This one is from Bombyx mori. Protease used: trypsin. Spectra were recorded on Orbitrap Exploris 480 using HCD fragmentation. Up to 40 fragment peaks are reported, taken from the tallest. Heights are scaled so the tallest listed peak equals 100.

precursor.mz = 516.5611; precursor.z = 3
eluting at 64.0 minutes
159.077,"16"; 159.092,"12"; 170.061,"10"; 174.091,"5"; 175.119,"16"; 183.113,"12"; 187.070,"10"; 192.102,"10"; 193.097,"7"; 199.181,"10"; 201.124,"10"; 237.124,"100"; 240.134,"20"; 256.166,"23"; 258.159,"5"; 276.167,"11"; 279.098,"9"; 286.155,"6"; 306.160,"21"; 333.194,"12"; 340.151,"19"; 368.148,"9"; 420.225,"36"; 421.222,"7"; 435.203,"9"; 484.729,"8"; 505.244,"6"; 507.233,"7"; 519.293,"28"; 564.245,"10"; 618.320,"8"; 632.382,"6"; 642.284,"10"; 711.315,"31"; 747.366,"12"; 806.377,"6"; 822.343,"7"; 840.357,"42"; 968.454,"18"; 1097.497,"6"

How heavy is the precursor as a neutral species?
That works out to 1546.661 Da: (m/z − 1.00728) × 3.

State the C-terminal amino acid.
Arginine, R.

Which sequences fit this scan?
TYDAEKEFEEMR
Match confidence: 99%
Could also be: nothing close

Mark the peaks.
159.08: internal DA-CO | 175.12: y1 | 187.07: internal DA | 237.12: a2 | 279.10: internal YD | 306.16: y2 | 435.20: y3 | 484.73: y7++ | 564.25: y4 | 642.28: y10++ | 711.32: y5 | 822.34: y6-H2O | 840.36: y6 | 968.45: y7 | 1097.50: y8

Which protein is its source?
Mitochondrial cytochrome c oxidase subunit VIc/VIIs domain-containing protein (A0A8R1WK62), residues 59 to 70.

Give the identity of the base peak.
m/z 237.124 is a2: the first 2 residues (TY), charge 1+, minus CO.